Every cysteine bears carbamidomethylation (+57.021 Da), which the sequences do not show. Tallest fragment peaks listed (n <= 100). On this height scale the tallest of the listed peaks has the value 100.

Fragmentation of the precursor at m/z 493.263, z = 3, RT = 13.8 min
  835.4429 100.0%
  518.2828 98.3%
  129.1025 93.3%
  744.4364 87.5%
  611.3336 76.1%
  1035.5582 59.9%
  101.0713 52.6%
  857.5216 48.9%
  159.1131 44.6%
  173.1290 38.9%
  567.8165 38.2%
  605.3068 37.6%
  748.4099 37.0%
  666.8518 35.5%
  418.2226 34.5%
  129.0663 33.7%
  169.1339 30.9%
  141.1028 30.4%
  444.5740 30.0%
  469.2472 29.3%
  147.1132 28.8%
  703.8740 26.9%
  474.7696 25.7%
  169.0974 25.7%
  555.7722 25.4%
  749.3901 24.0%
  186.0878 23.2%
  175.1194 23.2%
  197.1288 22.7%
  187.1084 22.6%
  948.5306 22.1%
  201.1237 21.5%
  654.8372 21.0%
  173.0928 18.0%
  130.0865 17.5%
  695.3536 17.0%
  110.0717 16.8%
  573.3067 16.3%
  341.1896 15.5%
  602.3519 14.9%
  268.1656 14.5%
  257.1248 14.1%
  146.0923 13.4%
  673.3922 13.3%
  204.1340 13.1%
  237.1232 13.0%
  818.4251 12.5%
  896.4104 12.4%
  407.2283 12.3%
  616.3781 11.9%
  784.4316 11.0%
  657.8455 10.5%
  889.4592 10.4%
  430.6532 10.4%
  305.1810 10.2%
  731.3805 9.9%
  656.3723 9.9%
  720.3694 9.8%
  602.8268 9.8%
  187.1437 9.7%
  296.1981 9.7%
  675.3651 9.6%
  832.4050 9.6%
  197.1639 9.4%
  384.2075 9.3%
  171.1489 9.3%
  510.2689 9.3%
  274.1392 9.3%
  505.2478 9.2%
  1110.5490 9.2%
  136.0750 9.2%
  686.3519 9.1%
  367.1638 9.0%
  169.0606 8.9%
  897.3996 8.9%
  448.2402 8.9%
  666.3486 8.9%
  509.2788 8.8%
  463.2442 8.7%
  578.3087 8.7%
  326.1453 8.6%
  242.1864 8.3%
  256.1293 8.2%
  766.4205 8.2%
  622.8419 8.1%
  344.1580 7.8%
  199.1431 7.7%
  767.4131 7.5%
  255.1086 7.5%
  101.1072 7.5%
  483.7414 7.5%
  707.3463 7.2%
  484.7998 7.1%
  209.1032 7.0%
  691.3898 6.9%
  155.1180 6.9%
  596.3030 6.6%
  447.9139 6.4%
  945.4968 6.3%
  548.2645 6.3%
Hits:
- AGQSVSLSGQRPYK (prob. 0.99)
PTMs: none; Taxon: Vibrio cholerae; Measured neutral mass: 1476.767 Da
Fragment matches:
a2	101.0713
imm K	101.1072
b2	129.0663
y1-H2O	129.1025
y1-NH3	130.0865
imm Y	136.0750
y1	147.1132
int(SV-CO)	159.1131
int(SV-H2O)	169.0974
int(SL-CO)	173.1290
int(GQ)	186.0878
int(SV)	187.1084
int(SL)	201.1237
int(SVS-H2O)	256.1293
b3	257.1248
int(SVS)	274.1392
b4-H2O	326.1453
b4	344.1580
y3	407.2283
y7++	418.2226
y8++	474.7696
y9-H2O++	509.2788
y9++	518.2828
y10++	567.8165
y11-NH3++	602.8268
y11++	611.3336
y12-NH3++	666.8518
y12++	675.3651
y5	691.3898
y13-NH3++	695.3536
y13++	703.8740
y6-NH3	731.3805
y6	748.4099
y7-NH3	818.4251
y7	835.4429
y8	948.5306
y9	1035.5582

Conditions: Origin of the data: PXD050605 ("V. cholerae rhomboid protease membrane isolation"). Sample species: Vibrio cholerae O1 biovar El Tor str. N16961. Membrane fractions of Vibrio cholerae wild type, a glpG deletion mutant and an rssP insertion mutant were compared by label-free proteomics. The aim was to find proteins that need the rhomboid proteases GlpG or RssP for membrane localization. Cells lysed by French Press, membranes pelleted by ultracentrifugation, SDS-PAGE gel cut into 10 bands, in-gel trypsin digestion, nanoLC-MS/MS on Orbitrap Fusion Lumos, data-dependent acquisition. The sample: strain: N16961; material: membrane fraction; fraction: gel band 10. Enzyme used for proteolysis: trypsin. Spectra were acquired on Orbitrap Fusion Lumos.